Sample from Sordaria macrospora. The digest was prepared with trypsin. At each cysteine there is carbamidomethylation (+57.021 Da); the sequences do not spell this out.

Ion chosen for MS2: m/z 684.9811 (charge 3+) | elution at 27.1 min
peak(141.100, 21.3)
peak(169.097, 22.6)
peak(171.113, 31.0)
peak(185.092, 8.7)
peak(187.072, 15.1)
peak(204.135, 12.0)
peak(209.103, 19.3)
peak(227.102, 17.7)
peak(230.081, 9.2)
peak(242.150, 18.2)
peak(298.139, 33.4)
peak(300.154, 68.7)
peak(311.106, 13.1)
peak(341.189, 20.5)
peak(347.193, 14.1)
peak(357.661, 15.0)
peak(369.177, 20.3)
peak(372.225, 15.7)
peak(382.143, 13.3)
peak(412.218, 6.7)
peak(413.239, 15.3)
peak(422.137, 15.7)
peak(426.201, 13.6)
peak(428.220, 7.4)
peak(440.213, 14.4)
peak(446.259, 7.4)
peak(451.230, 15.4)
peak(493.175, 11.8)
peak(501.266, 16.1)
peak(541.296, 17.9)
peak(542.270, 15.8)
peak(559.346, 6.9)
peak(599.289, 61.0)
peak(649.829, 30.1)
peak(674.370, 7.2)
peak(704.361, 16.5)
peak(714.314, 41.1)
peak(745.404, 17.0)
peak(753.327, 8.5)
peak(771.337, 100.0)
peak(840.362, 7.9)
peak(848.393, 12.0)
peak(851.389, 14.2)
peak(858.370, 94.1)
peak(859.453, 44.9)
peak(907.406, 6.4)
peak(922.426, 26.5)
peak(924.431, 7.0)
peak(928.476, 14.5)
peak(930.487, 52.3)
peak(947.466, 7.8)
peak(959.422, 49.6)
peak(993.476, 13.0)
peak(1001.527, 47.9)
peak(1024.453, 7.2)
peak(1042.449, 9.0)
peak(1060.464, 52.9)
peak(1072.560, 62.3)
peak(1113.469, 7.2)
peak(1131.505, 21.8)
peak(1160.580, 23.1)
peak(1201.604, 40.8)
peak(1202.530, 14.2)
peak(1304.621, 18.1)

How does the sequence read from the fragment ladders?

The 3+ precursor ion, m/z 684.9811, has neutral mass 2051.921 Da.

y ladder, starting at 19.018 for water plus a proton, read from the C-terminus:
y2 204.135: +185.117 = possibly G + K
y3 341.189: +137.054 = H
y4 428.220: +87.031 = S
y? 542.270: +114.050 = a mass that would fit N, or G + G
y? 599.289: +57.019 = G
y? 714.314: +115.025 = a mass that would fit D
y? 771.337: +57.023 = G
y? 858.370: +87.033 = S
y? 959.422: +101.052 = T
y? 1060.464: +101.042 = T
y? 1131.505: +71.041 = A
y? 1202.530: +71.025 = A
The gap from the last y ion to the whole peptide (MH+) is 850.40, which corresponds to residues not identified by this step

b series from the N-terminal end, starting value H+ (1.007):
b2 171.113: +170.106 = possibly A + V, or G + L/I
b3 300.154: +129.041 = E
b4 413.239: +113.085 = L/I
b5 541.296: +128.057 = Q
b6 704.361: +163.065 = Y
b7 851.389: +147.028 = M(+15.99)
b8 922.426: +71.037 = A
b9 993.476: +71.050 = A

Result: [gap 170.106]ELQYM(+15.99)AATTSG[gap 115.025]G[gap 114.050]SH[gap 185.117], incomplete where a mass is shown. Each L may be isoleucine.

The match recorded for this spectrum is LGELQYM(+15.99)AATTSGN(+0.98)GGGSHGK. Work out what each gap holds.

- LG: calculated 170.106, observed 170.106
- N(+0.98): calculated 115.027, observed 115.025
- GG: calculated 114.043, observed 114.050
- GK: calculated 185.116, observed 185.117
The peptide's calculated mass is 2051.922 Da.

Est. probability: 99%
Peaks accounted for:
- y2, 204.135
- y3, 341.189
- y4, 428.220
- y6, 542.270
- y7, 599.289
- y8, 714.314
- y8^2, 357.661
- y9, 771.337
- y10, 858.370
- y11, 959.422
- y12, 1060.464
- y13, 1131.505
- y14, 1202.530
- b2, 171.113
- b3, 300.154
- b4, 413.239
- b5, 541.296
- b6, 704.361
- b7, 851.389
- b8, 922.426
- b9, 993.476
- y9-H2O, 753.327
- y10-H2O, 840.362
- y12-H2O, 1042.449
- int GE, 187.072
- int LQ, 242.150
- int YM(+15.99), 311.106
- int YM(+15.99)A, 382.143